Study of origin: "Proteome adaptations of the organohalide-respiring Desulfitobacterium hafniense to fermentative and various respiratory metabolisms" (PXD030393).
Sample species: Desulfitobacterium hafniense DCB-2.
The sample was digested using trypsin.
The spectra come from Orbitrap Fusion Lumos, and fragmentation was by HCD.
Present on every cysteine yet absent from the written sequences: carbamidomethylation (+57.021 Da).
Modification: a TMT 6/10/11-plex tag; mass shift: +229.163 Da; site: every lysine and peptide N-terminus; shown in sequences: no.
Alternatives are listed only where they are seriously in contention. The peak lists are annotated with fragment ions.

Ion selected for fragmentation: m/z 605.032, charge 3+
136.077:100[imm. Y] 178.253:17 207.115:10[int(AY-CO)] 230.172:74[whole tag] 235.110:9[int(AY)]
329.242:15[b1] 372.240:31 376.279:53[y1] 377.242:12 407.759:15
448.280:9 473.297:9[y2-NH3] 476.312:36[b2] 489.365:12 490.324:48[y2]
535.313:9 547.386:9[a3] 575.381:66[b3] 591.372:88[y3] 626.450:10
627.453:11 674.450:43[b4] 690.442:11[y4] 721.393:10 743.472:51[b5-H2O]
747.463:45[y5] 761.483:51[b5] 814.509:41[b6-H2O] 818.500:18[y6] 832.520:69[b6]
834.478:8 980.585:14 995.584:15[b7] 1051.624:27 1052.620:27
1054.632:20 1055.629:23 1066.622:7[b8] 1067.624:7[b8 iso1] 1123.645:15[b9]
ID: VFVVSAYAGVTNK
Probability: 99%
Modified residues: only the fixed ones
Formula: C79[13C]8H139N17[15N]2O22
Calculated monoisotopic mass: 1812.0551 Da
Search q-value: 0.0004
Observed mass: 1812.074 Da
Residues the ladder does not order: none